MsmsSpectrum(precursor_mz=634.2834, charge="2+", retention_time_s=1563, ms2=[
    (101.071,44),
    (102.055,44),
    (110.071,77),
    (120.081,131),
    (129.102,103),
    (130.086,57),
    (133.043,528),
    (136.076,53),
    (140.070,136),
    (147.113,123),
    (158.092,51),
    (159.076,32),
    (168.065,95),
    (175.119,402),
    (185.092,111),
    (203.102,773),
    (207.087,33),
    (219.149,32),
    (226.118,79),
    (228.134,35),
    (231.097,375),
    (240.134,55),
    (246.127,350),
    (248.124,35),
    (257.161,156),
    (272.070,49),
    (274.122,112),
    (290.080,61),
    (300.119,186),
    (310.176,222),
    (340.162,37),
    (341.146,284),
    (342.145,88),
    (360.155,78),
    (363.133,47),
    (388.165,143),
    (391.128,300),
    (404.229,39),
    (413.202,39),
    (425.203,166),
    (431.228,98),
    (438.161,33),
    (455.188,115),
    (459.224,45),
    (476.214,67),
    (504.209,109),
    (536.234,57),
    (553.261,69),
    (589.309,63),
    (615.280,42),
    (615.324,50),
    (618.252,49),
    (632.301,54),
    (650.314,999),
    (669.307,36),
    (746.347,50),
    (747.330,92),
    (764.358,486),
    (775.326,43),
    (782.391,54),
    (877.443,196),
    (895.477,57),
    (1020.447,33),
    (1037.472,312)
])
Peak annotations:
- y1, 147.113
- y2, 310.176
- y3, 425.203
- y4, 553.261
- y5, 650.314
- y6, 764.358
- y7, 877.443
- y8, 1037.472
- b2, 231.097
- b3, 391.128
- b4, 504.209
- b5, 618.252
- y1-H2O, 129.102
- y1-NH3, 130.086
- y4-NH3, 536.234
- y5-H2O, 632.301
- y6-H2O, 746.347
- y6-NH3, 747.330
- y8-NH3, 1020.447
- a2, 203.102
- a3, 363.133
- a4, 476.214
- int(PQ), 226.118
- int(IN), 228.134
- int(C(cam)I-CO), 246.127
- int(EC(cam)-H2O), 272.070
- int(C(cam)I), 274.122
- int(EC(cam)), 290.080
- int(NPQ), 340.162
- int(PQD), 341.146
- int(C(cam)IN), 388.165
- int(NPQD), 455.188
- imm. Q, 101.071
- imm. E, 102.055
- imm. C(cam), 133.043
- imm. Y, 136.076
Peptide matches:
  TEC(cam)INPQDYK, 0.99
Modified residues: carbamidomethylation on C3
Precursor mass error: -2.2 ppm
Matched intensity: 74%
Cleavages seen: 8 of 9

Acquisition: The sample was obtained from Homo sapiens. Recorded for this sample: clinical group: histologically normal; time: adult; material: liver; extract: basic reversed-phase peptide fractionation; method: basic reversed-phase fractionation, LTQ Orbitrap Velos; fraction: 22. The peptide ions were fragmented by HCD.